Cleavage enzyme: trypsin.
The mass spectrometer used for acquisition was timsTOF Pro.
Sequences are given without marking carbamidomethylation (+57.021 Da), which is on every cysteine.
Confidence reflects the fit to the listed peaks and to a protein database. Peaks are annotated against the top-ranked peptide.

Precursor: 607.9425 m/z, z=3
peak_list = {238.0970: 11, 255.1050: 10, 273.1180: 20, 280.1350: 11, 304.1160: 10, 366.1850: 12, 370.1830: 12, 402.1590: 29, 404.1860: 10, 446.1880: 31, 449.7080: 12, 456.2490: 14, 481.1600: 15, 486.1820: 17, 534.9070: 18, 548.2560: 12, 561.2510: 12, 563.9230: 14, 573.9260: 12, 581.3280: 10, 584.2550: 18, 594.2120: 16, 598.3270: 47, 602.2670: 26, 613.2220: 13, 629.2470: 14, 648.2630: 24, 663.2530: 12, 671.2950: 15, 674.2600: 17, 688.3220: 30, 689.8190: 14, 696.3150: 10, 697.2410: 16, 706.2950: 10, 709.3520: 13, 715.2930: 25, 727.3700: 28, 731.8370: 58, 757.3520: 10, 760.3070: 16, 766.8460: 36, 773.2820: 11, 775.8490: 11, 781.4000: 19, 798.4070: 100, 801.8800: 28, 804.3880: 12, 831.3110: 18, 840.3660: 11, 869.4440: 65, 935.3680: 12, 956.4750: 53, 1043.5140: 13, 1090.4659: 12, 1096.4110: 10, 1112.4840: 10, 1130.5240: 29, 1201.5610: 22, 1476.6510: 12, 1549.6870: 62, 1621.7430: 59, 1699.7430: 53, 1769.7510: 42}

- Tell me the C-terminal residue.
  Lysine [K].

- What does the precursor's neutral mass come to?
  Multiplying (m/z − 1.00728) by 3 gives a neutral mass of 1820.806 Da.

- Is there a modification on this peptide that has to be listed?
  No, none to report.

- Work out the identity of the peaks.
  456.2490 (y4), 598.3270 (y6), 727.3700 (y7), 798.4070 (y8), 869.4440 (y9), 956.4750 (y10), 1043.5140 (y11), 688.3220 (y15++), 731.8370 (y16++), 1549.6870 (y17), 273.1180 (b3), 709.3520 (y7-H2O), 766.8460 (y17-NH3++), 255.1050 (b3-H2O), 935.3680 (b11-H2O), 602.2670 (p-NH3+++)

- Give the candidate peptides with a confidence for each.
  1. NSASSSSASSSAAEAAHTAK, 99%